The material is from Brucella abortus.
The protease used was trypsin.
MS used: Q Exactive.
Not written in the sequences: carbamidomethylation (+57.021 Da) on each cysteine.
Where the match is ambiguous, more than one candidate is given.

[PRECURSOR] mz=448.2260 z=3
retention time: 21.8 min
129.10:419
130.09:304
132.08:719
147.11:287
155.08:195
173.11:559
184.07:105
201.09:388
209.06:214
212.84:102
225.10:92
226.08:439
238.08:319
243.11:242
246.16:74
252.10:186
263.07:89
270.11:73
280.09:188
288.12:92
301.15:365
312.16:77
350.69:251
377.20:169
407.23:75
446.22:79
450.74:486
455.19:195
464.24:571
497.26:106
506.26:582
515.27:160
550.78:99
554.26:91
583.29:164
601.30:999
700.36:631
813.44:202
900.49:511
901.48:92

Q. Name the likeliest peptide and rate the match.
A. NQAESLVHSTEK
Probability correct: 0.99

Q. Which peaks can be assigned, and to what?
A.
129.10: y1-H2O
130.09: y1-NH3
147.11: y1
225.10: b2-H2O
226.08: b2-NH3
243.11: b2
270.11: internal AES-H2O
288.12: internal AES
301.15: y5++
350.69: y6++
377.20: y3
407.23: y7++
446.22: y4-H2O
450.74: y8++
455.19: internal HSTE
464.24: y4
506.26: y9-H2O++
515.27: y9++
550.78: y10++
583.29: y5-H2O
601.30: y5
700.36: y6
813.44: y7
900.49: y8

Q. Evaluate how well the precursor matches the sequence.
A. The calculated m/z equals 448.2248; accordingly, the error equals +2.8 ppm.

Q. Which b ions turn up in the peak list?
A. b2.

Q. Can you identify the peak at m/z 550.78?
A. m/z 550.78 is labelled y10++, which refers to the last 10 residues (AESLVHSTEK), charge 2+.

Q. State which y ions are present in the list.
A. y1, y3, y4, y5, y6, y7, y8, y9 and y10.